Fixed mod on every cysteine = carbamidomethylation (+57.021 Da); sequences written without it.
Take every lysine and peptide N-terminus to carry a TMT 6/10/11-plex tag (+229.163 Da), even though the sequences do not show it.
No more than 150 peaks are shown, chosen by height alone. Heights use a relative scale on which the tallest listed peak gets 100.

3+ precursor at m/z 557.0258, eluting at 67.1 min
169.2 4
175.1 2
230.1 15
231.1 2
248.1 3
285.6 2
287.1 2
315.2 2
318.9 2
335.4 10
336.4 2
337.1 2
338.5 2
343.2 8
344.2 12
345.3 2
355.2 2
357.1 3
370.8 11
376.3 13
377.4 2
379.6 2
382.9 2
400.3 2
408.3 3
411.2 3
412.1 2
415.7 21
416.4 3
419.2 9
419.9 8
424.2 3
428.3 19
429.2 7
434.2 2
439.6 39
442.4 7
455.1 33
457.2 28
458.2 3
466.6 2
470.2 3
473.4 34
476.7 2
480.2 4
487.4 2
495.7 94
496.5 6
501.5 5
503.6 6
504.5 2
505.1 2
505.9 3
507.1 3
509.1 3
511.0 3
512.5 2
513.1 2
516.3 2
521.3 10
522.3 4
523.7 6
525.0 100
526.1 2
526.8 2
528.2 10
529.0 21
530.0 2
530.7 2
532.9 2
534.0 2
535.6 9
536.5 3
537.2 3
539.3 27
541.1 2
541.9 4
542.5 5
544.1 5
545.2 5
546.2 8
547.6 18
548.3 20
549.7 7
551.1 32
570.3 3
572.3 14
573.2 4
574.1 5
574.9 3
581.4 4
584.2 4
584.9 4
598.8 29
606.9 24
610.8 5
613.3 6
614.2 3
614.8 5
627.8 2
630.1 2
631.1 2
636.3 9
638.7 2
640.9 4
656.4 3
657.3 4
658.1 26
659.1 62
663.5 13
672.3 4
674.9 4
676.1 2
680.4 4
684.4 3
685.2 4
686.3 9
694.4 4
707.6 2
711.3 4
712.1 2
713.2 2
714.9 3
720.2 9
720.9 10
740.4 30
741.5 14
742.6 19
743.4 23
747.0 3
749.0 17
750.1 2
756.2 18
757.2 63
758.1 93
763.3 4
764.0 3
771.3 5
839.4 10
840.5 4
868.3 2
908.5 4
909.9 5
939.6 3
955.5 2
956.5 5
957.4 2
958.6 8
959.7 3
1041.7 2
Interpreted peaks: y1 (376.3), y2 (473.4), y5(2+) (529.0), y7(2+) (606.9), y8(2+) (663.5), b1 (344.2), b2 (457.2), b4 (613.3), b6 (839.4), b3-NH3 (539.3), p-H2O(3+) (551.1), y1 iso1 (377.4), b2 iso1 (458.2), b4 iso1 (614.2), b6 iso1 (840.5)
Peptide call: NLVGPEKPK
Reliability: confident, 99%
Elemental formula: C68[13C]12H136N15[15N]3O19 | Precursor error: +0.8 ppm | Share of listed intensity explained: 16% | Backbone bonds with an ion: 6 of 8 | Source protein: Ubiquitinconjugating enzyme subfamily protein (PAPYR_6789, A0ABQ8UK41) | Location: 54-62 | Taxon: Paratrimastix pyriformis | Precursor neutral mass: 1668.056 Da | Specificity: one end was not made by the enzyme

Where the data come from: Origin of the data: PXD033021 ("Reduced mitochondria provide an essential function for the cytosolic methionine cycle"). The sample derives from Paratrimastix pyriformis. Conditions of this sample: material: cells; tmt channels: differential centrifugation subcellular fractions (LOPIT). Cleavage enzyme: trypsin. Mass spectrometer Orbitrap Fusion, fragmentation CID. Low-resolution MS/MS; allow 0.5 m/z on fragment masses.